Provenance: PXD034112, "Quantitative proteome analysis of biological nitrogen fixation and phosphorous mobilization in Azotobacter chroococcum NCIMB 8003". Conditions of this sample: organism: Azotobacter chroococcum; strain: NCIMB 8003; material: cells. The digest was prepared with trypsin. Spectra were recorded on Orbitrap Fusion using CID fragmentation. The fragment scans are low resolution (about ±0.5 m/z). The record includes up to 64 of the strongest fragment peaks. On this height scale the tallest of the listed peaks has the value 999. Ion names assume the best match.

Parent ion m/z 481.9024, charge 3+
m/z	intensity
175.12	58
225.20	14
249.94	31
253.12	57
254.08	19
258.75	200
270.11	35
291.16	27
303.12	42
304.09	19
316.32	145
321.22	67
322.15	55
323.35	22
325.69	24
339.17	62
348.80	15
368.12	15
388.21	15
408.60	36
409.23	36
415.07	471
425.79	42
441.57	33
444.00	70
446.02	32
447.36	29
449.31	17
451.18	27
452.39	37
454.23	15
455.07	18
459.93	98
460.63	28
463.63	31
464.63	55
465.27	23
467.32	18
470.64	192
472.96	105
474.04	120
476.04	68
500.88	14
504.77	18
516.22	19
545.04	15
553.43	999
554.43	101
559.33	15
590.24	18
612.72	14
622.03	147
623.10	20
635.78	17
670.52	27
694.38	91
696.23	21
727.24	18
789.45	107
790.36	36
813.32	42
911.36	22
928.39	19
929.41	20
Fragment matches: {"175.12": "y1", "258.75": "y4^2", "316.32": "y5^2", "553.43": "y9^2", "622.03": "y10^2", "415.07": "y10^3", "339.17": "b3", "813.32": "b7", "464.63": "b8^2", "321.22": "b3-H2O", "911.36": "b8-NH3"}
Match: NSHPVYDDQGRR (near certain, 99%)
Mods: none
Cleavages seen: 5 of 11
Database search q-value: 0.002